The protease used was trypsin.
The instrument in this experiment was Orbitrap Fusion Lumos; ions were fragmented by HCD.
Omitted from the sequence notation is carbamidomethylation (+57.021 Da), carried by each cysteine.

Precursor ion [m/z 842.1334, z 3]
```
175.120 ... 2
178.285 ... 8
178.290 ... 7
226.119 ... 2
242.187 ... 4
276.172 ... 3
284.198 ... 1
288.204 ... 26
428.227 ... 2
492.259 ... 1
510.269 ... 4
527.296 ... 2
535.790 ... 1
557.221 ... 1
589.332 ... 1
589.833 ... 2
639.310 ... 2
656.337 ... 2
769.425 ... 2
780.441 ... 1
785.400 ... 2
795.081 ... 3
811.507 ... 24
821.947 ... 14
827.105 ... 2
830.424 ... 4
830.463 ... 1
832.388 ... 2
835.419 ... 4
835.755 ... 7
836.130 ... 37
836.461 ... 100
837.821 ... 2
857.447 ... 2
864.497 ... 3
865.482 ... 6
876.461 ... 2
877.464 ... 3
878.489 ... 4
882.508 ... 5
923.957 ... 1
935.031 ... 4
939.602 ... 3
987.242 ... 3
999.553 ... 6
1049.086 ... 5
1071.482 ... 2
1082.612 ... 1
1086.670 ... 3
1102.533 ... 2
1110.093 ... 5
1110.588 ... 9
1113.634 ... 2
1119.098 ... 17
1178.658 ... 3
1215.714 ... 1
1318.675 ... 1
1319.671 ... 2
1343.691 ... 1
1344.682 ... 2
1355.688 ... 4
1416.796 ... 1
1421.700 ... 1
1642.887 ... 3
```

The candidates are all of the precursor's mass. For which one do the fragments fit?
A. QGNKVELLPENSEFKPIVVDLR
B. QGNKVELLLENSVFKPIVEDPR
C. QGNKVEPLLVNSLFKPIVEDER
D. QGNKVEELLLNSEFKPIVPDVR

A, peptide QGNKVELLPENSEFKPIVVDLR. Looking at matched b and y ions, we get 20 for A, 12 for B, 8 for C and 7 for D.

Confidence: high, 99%
Peak labels:
y1	175.120
int FK	276.172
y2	288.204
b4	428.227
b5-NH3	510.269
b5	527.296
int PENSE	557.221
b6-NH3	639.310
b6	656.337
b7	769.425
y20+++	780.441
y7	811.507
y14++	821.947
p-H2O+++	836.130
p-NH3+++	836.461
b15++	857.447
b8-H2O	864.497
b8-NH3	865.482
y15++	878.489
b8	882.508
y16++	935.031
y8	939.602
y17++	999.553
y18++	1049.086
y9	1086.670
b20-H2O++	1110.093
b20-NH3++	1110.588
b20++	1119.098
y10	1215.714
y12	1416.796
b13-NH3	1421.700
y14	1642.887